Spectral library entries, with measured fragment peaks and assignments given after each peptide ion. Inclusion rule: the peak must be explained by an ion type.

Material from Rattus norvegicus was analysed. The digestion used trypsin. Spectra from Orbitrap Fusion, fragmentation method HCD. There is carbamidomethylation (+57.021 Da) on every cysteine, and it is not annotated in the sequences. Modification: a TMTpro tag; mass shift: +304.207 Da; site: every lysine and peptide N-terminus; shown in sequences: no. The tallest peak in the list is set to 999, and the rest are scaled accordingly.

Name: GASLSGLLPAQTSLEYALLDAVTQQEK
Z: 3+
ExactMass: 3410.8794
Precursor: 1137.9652
masses: [136.076, 297.156, 305.214, 398.203, 451.320, 520.305, 580.363, 633.390, 708.421, 720.421, 777.442, 819.453, 836.480, 862.534, 890.526, 937.527, 1003.609, 1222.662, 1335.744]
heights: [51, 224, 197, 77, 437, 48, 206, 77, 171, 68, 118, 58, 83, 60, 586, 191, 999, 125, 48]
assignment: ["immonium Y", "PAQ internal", "whole tag", "PAQT internal", "y1+", "b3+", "y2+", "b4+", "y3+", "b5+", "b6+", "y4-NH3+", "y4+", "a7+", "b7+", "y5+", "b8+", "y8+", "y9+"]
Certainty: 99%

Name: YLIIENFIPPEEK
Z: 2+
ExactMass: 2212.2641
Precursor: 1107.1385
masses: [305.214, 324.155, 440.283, 451.320, 453.198, 468.277, 553.367, 580.362, 581.362, 666.451, 691.394, 694.445, 709.404, 806.457, 807.529, 885.498, 903.510, 936.572, 1016.594, 1022.619, 1050.615, 1169.688, 1197.683, 1310.766]
heights: [118, 23, 93, 303, 40, 362, 41, 92, 441, 54, 24, 462, 57, 215, 176, 30, 999, 136, 41, 26, 185, 72, 182, 51]
assignment: ["whole tag", "PPE internal", "a1+", "y1+", "PPEE internal", "b1+", "a2+", "y2+", "b2+", "a3+", "y3-H2O+", "b3+", "y3+", "y4+", "b4+", "y5-H2O+", "y5+", "b5+", "y6+", "a6+", "b6+", "a7+", "b7+", "b8+"]
Certainty: 99%

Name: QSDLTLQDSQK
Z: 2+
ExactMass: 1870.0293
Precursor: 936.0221
masses: [305.215, 405.278, 433.273, 451.320, 520.305, 562.350, 579.378, 635.332, 666.410, 748.416, 781.437, 831.452, 849.464, 891.485, 892.469, 909.496, 927.019, 927.515, 944.537, 962.548, 1022.578, 1090.606, 1123.626, 1205.633, 1236.713]
heights: [774, 211, 752, 999, 266, 99, 184, 961, 943, 426, 428, 167, 543, 80, 100, 312, 89, 172, 133, 360, 224, 203, 176, 488, 196]
assignment: ["whole tag", "a1+", "b1+", "y1+", "b2+", "y2-NH3+", "y2+", "b3+", "y3+", "b4+", "y4+", "b5-H2O+", "b5+", "y5-H2O+", "y5-NH3+", "y5+", "prec-H2O++", "prec-NH3++", "b6-H2O+", "b6+", "y6+", "b7+", "y7+", "b8+", "y8+"]
Certainty: 99%

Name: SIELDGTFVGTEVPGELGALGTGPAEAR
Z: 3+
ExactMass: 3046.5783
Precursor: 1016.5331
masses: [120.081, 141.066, 155.082, 159.076, 175.119, 219.149, 229.118, 246.156, 247.144, 256.129, 284.124, 305.214, 369.177, 387.187, 392.247, 397.208, 505.331, 525.267, 543.289, 600.310, 634.373, 698.364, 701.358, 747.457, 758.379, 862.484, 871.463, 919.506, 942.500, 999.522, 1002.542, 1020.553, 1112.606, 1149.612, 1167.622, 1266.689, 1298.671, 1323.711, 1378.706, 1395.722, 1494.792, 1495.793, 1553.800]
heights: [650, 98, 122, 63, 169, 73, 108, 317, 78, 66, 423, 140, 133, 57, 136, 139, 217, 92, 127, 222, 633, 84, 94, 359, 474, 399, 183, 158, 122, 366, 646, 471, 211, 159, 261, 184, 72, 66, 87, 999, 79, 80, 74]
assignment: ["immonium F", "GT-H2O internal", "PG internal", "GT internal", "y1+", "FV-CO internal", "LD internal", "y2+", "FV internal", "TGP internal", "PGE internal", "whole tag", "PAEA internal", "LDGT internal", "b1+", "PGEL internal", "b2+", "PGELGA internal", "y5+", "y6+", "b3+", "y15++", "y7+", "b4+", "y8+", "b5+", "y9+", "b6+", "y10+", "y11+", "b7-H2O+", "b7+", "y12+", "b8-H2O+", "b8+", "b9+", "y14+", "b10+", "y15-NH3+", "y15+", "y16+", "y16+ M+1", "b12+"]
Certainty: 99%

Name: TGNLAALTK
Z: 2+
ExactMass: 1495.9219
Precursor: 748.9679
masses: [305.214, 356.193, 378.266, 406.262, 451.320, 463.283, 549.331, 552.367, 577.326, 662.415, 665.451, 690.410, 733.452, 736.488, 739.960, 740.453, 761.447, 804.489, 807.526, 832.484, 920.608, 945.568, 1046.615, 1091.672]
heights: [654, 65, 86, 425, 999, 174, 168, 730, 707, 362, 491, 580, 103, 499, 90, 114, 832, 70, 394, 854, 79, 483, 146, 162]
assignment: ["whole tag", "GNLA internal", "a1+", "b1+", "y1+", "b2+", "a3+", "y2+", "b3+", "a4+", "y3+", "b4+", "a5+", "y4+", "prec-H2O++", "prec-NH3++", "b5+", "a6+", "y5+", "b6+", "y6+", "b7+", "b8+", "y8+"]
Certainty: 99%

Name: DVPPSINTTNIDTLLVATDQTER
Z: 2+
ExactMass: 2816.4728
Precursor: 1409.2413
masses: [175.119, 185.092, 282.145, 298.176, 304.161, 305.214, 388.184, 392.246, 395.229, 420.241, 491.315, 509.271, 515.258, 516.242, 519.310, 533.268, 616.363, 648.294, 749.342, 782.436, 800.447, 820.379, 895.520, 913.529, 919.448, 1027.578, 1032.531, 1141.090, 1141.577, 1145.614, 1150.091, 1246.662, 1361.692, 1588.816, 1689.863, 1904.954]
heights: [89, 21, 33, 16, 17, 69, 16, 22, 38, 999, 139, 24, 30, 15, 424, 235, 83, 44, 53, 19, 47, 123, 14, 20, 63, 22, 60, 20, 26, 26, 200, 153, 63, 20, 21, 24]
assignment: ["y1+", "PS internal", "PPS internal", "PSI internal", "y2+", "whole tag", "y3-NH3+", "a1+", "PPSI internal", "b1+", "a2+", "PPSIN internal", "y4-H2O+", "y4-NH3+", "b2+", "y4+", "b3+", "y5+", "y6+", "b5-H2O+", "b5+", "y7+", "b6-H2O+", "b6+", "y8+", "b7+", "y9+", "y21-H2O++", "y21-NH3++", "y10+", "y21++", "y11+", "y12+", "y14+", "y15+", "y17+"]
Certainty: 99%